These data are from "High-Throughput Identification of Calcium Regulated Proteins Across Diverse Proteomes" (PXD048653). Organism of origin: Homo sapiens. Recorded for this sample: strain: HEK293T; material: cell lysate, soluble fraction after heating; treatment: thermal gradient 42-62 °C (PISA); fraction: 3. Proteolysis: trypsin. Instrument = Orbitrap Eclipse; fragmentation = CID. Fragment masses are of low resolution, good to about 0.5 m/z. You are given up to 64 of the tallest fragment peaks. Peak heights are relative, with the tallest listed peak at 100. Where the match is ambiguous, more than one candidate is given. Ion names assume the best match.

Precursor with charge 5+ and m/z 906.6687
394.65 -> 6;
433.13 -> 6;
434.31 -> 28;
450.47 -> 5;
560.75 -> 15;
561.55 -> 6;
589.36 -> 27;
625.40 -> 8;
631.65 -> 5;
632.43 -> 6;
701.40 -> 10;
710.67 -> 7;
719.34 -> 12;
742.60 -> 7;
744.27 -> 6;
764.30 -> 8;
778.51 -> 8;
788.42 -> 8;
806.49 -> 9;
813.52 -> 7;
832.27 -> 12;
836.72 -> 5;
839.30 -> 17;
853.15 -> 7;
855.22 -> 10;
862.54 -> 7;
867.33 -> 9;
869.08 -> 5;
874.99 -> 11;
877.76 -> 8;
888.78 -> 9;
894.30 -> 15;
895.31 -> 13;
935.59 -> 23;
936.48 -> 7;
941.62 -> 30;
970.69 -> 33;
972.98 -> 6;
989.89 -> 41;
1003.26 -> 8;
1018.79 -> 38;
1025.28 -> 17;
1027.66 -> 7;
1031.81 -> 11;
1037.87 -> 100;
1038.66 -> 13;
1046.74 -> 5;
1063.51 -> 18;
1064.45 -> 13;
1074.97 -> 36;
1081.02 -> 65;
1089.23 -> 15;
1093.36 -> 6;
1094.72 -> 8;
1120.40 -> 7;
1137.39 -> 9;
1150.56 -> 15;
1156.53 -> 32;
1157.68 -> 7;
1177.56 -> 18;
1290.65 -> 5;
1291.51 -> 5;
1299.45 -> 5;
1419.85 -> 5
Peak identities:
625.40 → y7++
862.54 → y11++
1003.26 → y14++
894.30 → y18+++
941.62 → y20+++
970.69 → y21+++
989.89 → y22+++
1037.87 → y24+++
1081.02 → y25+++
1137.39 → y27+++
1156.53 → y28+++
434.31 → b1
632.43 → b3
719.34 → b4
806.49 → b5
1063.51 → b7
1120.40 → b8
560.75 → b8++
1177.56 → b9
1290.65 → b10
701.40 → b4-H2O
788.42 → b5-H2O
589.36 → y2-H2O or b9++
935.59 → b6 or y20-H2O+++
1018.79 → b19++ or y23+++
1064.45 → b7 isotope
1291.51 → b10 isotope
Possible peptides:
1. [TMTpro]-EPTSSEQGGLEGSGSAAGEGK[TMTpro]PALSEEERQEQTK[TMTpro]R: 99%
Elemental formula: C169[13C]21H313N49[15N]6O71; Theoretical neutral mass: 4528.3099 Da; Explained intensity: 63%; Bond coverage: 16 of 34; From protein: UBX domain-containing protein 1 (UBXN1, Q04323); Location: 63-97; Taxon: Homo sapiens; Order taken from the database: P2-T3, E6-Q7, G12-S13, G18-K21, P22-L24, S25-E28, R29-R35